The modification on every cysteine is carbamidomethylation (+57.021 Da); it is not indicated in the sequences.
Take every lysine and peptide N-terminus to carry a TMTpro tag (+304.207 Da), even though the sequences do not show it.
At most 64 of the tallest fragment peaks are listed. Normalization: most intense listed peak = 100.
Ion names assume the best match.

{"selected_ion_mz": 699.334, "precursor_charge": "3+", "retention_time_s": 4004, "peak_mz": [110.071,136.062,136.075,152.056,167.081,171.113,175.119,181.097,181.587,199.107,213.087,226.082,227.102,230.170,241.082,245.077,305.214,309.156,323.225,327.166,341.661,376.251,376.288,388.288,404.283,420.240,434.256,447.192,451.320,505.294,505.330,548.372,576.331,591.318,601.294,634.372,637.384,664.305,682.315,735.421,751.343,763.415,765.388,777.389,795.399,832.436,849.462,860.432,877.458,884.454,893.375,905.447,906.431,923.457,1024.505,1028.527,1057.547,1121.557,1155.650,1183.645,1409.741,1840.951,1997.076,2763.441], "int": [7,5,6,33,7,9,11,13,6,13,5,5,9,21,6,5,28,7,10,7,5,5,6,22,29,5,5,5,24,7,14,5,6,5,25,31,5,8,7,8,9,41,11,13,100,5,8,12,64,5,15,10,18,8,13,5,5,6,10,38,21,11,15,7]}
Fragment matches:
  171.113 internal-PT-CO
  181.097 internal-PT-H2O
  199.107 internal-PT
  245.077 internal-ED
  305.214 intact tag
  309.156 internal-PTQ-H2O
  327.166 internal-PTQ
  376.288 a1
  404.283 b1
  447.192 y7^2+
  505.330 b2
  601.294 y5-H3PO4
  634.372 b3
  735.421 a4
  763.415 b4
  795.399 y7-H3PO4
  849.462 a5
  860.432 b5-NH3
  877.458 b5
  893.375 y7
  923.457 y8-H3PO4
  1024.505 y9-H3PO4
  1057.547 b7-H2O
  1121.557 y10-H3PO4
Assignment: VTEENPTQPPS(ph)REDL (confidence 99%)
Modified residues: phosphorylation on S11; Elemental formula: C79[13C]7H140N21[15N]2O35P; Theoretical neutral mass: 2094.9795 Da; Matched intensity: 53%; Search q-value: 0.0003; Protein: Protein disulfide isomerase Creld2 (Creld2, Q9CYA0); Order not fixed by the main ion series: P6-Q8, P9-L15

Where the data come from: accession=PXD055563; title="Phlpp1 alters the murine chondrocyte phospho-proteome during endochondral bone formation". This one is from Mus musculus. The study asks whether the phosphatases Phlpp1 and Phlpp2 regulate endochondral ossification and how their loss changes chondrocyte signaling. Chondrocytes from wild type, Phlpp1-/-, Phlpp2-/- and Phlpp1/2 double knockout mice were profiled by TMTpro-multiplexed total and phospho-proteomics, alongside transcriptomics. Sample details: material: chondrocytes; extract: phosphopeptide enriched (Fe-NTA); fraction: 03. Enzyme used for proteolysis: trypsin. Mass spectrometer: Orbitrap Fusion Lumos.